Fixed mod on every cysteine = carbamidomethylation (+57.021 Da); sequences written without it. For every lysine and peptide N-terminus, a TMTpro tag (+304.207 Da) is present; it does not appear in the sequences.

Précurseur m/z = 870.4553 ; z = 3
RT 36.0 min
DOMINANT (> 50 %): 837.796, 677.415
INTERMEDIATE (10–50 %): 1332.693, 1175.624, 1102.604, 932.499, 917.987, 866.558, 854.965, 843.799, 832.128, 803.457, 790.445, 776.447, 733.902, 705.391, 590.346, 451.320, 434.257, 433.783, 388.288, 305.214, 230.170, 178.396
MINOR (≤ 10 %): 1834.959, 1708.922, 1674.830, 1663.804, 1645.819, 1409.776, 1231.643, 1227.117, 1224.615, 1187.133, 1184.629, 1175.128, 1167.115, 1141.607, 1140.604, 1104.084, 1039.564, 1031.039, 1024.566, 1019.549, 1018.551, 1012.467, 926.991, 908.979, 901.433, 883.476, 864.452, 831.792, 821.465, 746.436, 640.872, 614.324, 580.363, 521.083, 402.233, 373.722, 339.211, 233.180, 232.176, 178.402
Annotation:
837.796 → precursor-H3PO4^3
677.415 → y3
590.346 → b5^2
917.987 → b12-H3PO4^2
451.320 → y1
733.902 → b8^2
790.445 → b9^2
854.965 → b10^2
803.457 → y5-H3PO4
705.391 → b7^2
305.214 → cleaved tag
932.499 → y6-H3PO4
1102.604 → y8-H3PO4
866.558 → b2
433.783 → b2^2
1332.693 → y10-H3PO4
434.257 → b1
746.436 → y4-H3PO4
883.476 → b11^2
580.363 → y2
1645.819 → y13-H3PO4
1708.922 → b10
339.211 → y3^2
864.452 → precursor-H2O^3
373.722 → y4-H3PO4^2
402.233 → y5-H3PO4^2
640.872 → b6^2
1031.039 → b14-H3PO4^2
1409.776 → b7
901.433 → y5
1012.467 → y6-H2O
1231.643 → y9-H3PO4
1039.564 → y14-H3PO4^2
1834.959 → b12-H3PO4
Call: EKPTDTEGLEGS[Phospho]PEK
Conf.: almost certain
Close rivals: none close
Elemental formula: C91[13C]21H185N20[15N]6O41P
Monoisotopic mass: 2608.3455 Da
Backbone bonds with an ion: 12 of 14
Protein's organism: Homo sapiens
Precursor neutral mass: 2608.344 Da
Order not shown by the fragments: P3-D5

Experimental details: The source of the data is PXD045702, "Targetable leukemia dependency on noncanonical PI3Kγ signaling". This sample is of Homo sapiens origin. Recorded for this sample: extract: phosphopeptide enrichment (Fe-NTA). Cleavage enzyme: trypsin. Tandem mass spectra were obtained on Orbitrap Fusion Lumos by means of HCD fragmentation.